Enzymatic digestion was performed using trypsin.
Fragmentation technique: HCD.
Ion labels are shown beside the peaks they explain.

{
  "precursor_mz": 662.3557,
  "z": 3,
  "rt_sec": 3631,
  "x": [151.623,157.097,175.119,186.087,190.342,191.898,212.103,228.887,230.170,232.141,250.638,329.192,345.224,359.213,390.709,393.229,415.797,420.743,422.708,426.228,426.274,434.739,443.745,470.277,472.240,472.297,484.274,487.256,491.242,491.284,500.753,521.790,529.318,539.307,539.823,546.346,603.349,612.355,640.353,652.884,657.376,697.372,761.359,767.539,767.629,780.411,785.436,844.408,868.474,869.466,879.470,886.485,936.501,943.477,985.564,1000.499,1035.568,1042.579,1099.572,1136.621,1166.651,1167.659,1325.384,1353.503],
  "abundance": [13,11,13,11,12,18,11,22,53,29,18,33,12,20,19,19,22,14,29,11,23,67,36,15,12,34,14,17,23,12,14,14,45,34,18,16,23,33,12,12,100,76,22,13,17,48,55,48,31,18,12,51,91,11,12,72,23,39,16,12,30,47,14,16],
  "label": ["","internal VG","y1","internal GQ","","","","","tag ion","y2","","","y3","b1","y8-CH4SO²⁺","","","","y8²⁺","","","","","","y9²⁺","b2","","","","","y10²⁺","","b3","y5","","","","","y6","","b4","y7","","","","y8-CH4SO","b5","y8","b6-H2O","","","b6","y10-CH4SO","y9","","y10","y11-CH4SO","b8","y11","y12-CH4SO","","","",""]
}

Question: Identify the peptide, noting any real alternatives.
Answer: [TMT6plex]-ELGQQTVGVM[Oxidation]GTGHIGR (0.99)